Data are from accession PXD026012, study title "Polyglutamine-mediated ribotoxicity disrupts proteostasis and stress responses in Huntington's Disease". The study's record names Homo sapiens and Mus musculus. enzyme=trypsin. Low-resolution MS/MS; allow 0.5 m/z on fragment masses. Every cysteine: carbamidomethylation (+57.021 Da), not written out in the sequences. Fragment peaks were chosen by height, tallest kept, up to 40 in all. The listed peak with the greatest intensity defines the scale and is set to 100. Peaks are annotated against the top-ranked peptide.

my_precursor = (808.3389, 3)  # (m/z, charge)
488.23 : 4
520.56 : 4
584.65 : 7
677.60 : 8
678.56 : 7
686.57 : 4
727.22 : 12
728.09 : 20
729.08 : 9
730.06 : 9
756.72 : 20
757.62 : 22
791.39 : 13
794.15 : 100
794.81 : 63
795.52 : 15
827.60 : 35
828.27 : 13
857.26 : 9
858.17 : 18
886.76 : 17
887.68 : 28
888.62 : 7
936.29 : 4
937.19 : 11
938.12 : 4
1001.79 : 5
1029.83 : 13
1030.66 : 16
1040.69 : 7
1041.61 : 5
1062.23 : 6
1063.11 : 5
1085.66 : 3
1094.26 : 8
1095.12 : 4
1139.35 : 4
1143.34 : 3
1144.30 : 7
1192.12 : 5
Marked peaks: 488.23 is y4; 1040.69 is y16²⁺
Sequence: (+43.01)-HYCGKCCLTYCFNKPEDK, probability 20% / HYCGK(+43.01)CCLTYCFNKPEDK, probability 15%
The doubt is over which residue is modified.